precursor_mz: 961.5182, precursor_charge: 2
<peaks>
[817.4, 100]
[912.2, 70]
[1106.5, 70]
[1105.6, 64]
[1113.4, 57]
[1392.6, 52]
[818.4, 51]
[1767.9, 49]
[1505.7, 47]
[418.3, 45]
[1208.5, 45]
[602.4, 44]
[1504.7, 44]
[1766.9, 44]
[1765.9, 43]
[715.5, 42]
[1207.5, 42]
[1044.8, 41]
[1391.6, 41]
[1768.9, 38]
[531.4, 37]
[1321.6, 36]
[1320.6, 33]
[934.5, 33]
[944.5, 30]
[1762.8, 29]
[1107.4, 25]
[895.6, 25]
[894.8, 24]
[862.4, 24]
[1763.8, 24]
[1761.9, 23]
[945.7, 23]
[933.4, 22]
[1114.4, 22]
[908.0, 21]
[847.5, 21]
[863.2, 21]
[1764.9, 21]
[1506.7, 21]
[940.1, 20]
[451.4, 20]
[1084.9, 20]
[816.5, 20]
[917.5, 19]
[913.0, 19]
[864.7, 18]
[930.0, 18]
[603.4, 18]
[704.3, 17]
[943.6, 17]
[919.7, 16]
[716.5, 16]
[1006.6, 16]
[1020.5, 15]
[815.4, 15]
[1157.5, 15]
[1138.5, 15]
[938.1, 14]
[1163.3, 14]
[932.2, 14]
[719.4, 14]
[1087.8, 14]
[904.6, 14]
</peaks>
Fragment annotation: y6 704.3, y7 +L 817.4, y10 +SSD 1106.5, y11 +T 1207.5, y12 +L 1320.6, y13 +A 1391.6, y14 +L 1504.7, b1 +[TMTpro]-L 418.3, b2 +L 531.4, b3 +A 602.4, b4 +L 715.5, b5 +T 816.5, b8 +SSD 1105.6, b3 13C 603.4, b4 13C 716.5, y7 13C 818.4, y10 13C 1107.4, y14 13C 1505.7
Likeliest peptide: [TMTpro]-LLALTSSDLGC[Carbamidomethyl]QPSR (secure, 99%)
Molecular formula: C75[13C]7H141N21[15N]2O27S; Calculated mass: 1921.0264 Da; Error: -2.3 ppm; Bonds covered: 7 of 14; Taxon: Homo sapiens; Measured neutral mass: 1921.022 Da

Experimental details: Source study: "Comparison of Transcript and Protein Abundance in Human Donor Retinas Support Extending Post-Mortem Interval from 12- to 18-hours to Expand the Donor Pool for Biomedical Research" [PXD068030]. Derived from Homo sapiens. Recorded for this sample: material: retina (macular punch inferior to fovea); mixed in multiplex: post-mortem interval 12 h and 18 h, 7 donors; fraction: high pH fraction 31% acetonitrile. Proteins were proteolysed with trypsin. Instrument: Orbitrap Eclipse (fragmentation by CID). MS2 resolution: low (0.5 m/z tolerance).